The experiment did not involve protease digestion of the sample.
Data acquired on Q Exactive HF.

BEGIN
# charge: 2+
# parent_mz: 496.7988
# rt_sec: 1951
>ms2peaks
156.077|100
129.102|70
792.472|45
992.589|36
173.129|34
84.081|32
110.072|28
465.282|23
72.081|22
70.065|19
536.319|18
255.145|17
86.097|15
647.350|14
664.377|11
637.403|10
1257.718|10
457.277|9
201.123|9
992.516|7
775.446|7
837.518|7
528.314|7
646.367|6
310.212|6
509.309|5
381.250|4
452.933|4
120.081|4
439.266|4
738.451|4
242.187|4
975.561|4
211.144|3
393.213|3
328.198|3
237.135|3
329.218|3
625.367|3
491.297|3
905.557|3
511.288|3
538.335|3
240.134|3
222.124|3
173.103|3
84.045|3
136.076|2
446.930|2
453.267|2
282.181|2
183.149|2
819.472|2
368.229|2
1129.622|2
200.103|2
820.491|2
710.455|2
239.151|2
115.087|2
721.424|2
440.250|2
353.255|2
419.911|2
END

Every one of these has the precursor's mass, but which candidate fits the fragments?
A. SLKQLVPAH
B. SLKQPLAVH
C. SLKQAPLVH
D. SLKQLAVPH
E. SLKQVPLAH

Answer: C (SLKQAPLVH). Looking at matched b and y ions, we get 9 for A, 12 for B, 15 for C, 9 for D and 9 for E.

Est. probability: 0.99
Fragment ions: 70.065 = imm P | 72.081 = imm V | 84.045 = imm Q-NH3 | 84.081 = imm K-NH3 | 86.097 = imm L/I | 110.072 = imm H | 156.077 = y1 | 173.129 = a2 | 183.149 = internal PL-CO | 200.103 = internal QA | 201.123 = b2 | 211.144 = internal PL | 237.135 = y2-H2O | 242.187 = internal LK | 255.145 = y2 | 282.181 = internal APL | 310.212 = internal PLV | 328.198 = internal KQA | 329.218 = b3 | 368.229 = y3 | 381.250 = internal APLV | 439.266 = b4-H2O | 440.250 = b4-NH3 | 457.277 = b4 | 465.282 = y4 | 511.288 = b5-NH3 | 528.314 = b5 | 536.319 = y5 | 625.367 = b6 | 647.350 = y6-NH3 | 664.377 = y6 | 710.455 = a7 | 721.424 = b7-NH3 | 738.451 = b7 | 775.446 = y7-NH3 | 792.472 = y7 | 820.491 = b8-NH3 | 837.518 = b8 | 905.557 = y8 | 992.589 = p